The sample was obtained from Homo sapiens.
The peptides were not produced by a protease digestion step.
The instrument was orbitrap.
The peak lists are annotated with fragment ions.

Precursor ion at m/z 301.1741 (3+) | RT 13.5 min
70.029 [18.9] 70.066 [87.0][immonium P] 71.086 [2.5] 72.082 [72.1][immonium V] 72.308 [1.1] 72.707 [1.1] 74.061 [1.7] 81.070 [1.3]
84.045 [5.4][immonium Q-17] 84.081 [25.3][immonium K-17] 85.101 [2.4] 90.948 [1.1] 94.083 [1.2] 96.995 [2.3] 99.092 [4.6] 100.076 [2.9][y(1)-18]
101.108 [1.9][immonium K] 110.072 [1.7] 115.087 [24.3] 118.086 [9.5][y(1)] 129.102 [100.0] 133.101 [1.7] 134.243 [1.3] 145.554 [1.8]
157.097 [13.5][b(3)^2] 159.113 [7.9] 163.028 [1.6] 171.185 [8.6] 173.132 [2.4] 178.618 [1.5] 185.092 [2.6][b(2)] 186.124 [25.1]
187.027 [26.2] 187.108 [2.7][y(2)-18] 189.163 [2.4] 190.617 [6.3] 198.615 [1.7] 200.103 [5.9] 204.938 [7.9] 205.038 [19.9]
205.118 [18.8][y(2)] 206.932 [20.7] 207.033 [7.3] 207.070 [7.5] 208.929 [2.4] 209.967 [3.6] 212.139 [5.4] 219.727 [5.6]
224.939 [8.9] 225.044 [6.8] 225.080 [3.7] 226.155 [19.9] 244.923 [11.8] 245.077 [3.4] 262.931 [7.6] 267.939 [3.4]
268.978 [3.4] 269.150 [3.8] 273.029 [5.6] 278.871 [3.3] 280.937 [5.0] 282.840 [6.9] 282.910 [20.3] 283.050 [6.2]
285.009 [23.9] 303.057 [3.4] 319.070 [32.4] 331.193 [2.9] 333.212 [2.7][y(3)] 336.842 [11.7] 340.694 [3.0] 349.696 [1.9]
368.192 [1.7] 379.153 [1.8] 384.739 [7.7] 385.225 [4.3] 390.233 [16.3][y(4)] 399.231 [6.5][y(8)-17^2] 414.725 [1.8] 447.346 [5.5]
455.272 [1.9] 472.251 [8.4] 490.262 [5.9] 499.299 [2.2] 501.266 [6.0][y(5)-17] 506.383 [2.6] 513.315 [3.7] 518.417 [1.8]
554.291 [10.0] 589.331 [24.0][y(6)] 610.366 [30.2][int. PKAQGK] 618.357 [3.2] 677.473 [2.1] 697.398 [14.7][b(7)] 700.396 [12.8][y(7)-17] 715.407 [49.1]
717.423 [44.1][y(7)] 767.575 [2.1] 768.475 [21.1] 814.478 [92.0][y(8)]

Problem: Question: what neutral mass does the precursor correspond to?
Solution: 900.500 Da = 3 × (m/z − 1.00728).

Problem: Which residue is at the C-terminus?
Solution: The residue is valine (V).

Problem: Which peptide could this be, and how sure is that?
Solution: SPKAQGKSV (prob. 0.99)